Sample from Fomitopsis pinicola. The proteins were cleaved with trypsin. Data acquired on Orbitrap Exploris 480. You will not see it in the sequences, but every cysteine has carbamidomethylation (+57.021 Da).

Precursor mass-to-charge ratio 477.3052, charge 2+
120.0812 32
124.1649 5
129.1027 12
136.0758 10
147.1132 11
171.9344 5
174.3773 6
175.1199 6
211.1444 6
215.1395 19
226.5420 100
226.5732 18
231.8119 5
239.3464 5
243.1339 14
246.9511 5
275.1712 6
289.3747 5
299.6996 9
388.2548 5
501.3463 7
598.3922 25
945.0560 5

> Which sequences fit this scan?
ELIPLLQK [confident, 99%]

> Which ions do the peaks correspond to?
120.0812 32 unassigned
124.1649 5 unassigned
129.1027 12 y1-H2O
136.0758 10 unassigned
147.1132 11 y1
171.9344 5 unassigned
174.3773 6 unassigned
175.1199 6 unassigned
211.1444 6 unassigned
215.1395 19 a2
226.5420 100 unassigned
226.5732 18 unassigned
231.8119 5 unassigned
239.3464 5 unassigned
243.1339 14 b2
246.9511 5 unassigned
275.1712 6 y2
289.3747 5 unassigned
299.6996 9 y5++
388.2548 5 y3
501.3463 7 unassigned
598.3922 25 y5
945.0560 5 unassigned